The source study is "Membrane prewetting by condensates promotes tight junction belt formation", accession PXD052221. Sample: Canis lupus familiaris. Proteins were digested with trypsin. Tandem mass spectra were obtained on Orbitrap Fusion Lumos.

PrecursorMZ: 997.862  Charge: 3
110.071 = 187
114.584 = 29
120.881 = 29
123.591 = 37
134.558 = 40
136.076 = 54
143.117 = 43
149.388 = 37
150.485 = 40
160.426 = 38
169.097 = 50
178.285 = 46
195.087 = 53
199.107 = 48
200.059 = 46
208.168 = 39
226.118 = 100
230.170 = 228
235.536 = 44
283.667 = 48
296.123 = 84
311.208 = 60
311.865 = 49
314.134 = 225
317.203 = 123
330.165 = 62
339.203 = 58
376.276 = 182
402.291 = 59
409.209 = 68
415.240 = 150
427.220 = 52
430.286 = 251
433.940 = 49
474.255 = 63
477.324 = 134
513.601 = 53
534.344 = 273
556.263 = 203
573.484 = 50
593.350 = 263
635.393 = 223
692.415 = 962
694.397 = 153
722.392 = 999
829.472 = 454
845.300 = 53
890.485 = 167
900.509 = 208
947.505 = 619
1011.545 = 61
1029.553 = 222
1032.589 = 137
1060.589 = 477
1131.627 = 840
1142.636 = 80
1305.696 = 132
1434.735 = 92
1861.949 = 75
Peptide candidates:
1) (+229.16)-SLYEPAGLAPESLEYIEAHGTGTK(+229.16) [0.99]
PTMs: a TMT 6/10/11-plex tag on the N-terminus and a TMT 6/10/11-plex tag on K24; Molecular formula: C129[13C]8H213N29[15N]2O43; Theoretical neutral mass: 2990.5643 Da; Stretches of unproven order: P5-A6, P10-L13
Peak identities: Imm-H (110.07), Imm-Y (136.08), internal-PA (169.10), internal-HG (195.09), internal-PAG (226.12), tag ion (230.17), internal-PES-H2O (296.12), internal-PES (314.13), b1 (317.20), internal-ESL (330.17), internal-PAGL (339.20), y1 (376.28), a2 (402.29), y6^2 (415.24), internal-PESL (427.22), b2 (430.29), y2 (477.32), y3 (534.34), internal-PESLE (556.26), b3 (593.35), y4 (635.39), y5 (692.42), a4 (694.40), b4 (722.39), y6 (829.47), b6 (890.49), y7 (900.51), b7 (947.51), y8-H2O (1011.55), y8 (1029.55), a8 (1032.59), b8 (1060.59), b9 (1131.63), y9 (1142.64), y10 (1305.70), y11 (1434.74)